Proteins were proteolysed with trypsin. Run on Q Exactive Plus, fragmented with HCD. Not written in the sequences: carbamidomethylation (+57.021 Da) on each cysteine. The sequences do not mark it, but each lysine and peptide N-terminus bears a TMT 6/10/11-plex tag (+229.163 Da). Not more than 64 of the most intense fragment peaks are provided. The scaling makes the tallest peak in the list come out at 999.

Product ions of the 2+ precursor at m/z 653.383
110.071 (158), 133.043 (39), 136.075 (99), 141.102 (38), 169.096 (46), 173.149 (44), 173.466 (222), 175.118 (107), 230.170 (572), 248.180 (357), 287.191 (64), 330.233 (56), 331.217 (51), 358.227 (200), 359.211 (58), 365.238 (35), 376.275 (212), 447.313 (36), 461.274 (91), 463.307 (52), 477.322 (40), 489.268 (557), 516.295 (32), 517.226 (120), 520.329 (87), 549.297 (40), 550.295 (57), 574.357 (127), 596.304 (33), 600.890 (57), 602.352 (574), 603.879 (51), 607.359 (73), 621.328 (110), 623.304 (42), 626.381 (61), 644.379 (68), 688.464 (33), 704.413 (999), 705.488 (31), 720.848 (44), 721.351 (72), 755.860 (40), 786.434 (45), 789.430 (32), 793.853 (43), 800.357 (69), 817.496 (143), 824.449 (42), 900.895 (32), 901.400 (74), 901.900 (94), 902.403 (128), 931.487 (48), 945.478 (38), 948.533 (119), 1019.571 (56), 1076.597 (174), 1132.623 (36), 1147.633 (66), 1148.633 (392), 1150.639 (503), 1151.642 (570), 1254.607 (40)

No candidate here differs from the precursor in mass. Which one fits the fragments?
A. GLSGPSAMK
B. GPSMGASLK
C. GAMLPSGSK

C; GAMLPSGSK. Totals of matched b and y ions: 3 for A, 3 for B and 13 for C.

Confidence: 0.99
Labelled peaks:
tag ion: 230.170
b1: 287.191
a2: 330.233
b2: 358.227
y1: 376.275
a3: 461.274
y2: 463.307
b3: 489.268
y3: 520.329
a4: 574.357
b4: 602.352
y4: 607.359
parent-H2O²⁺: 644.379
y5: 704.413
b6: 786.434
y6: 817.496
y7: 948.533
y8: 1019.571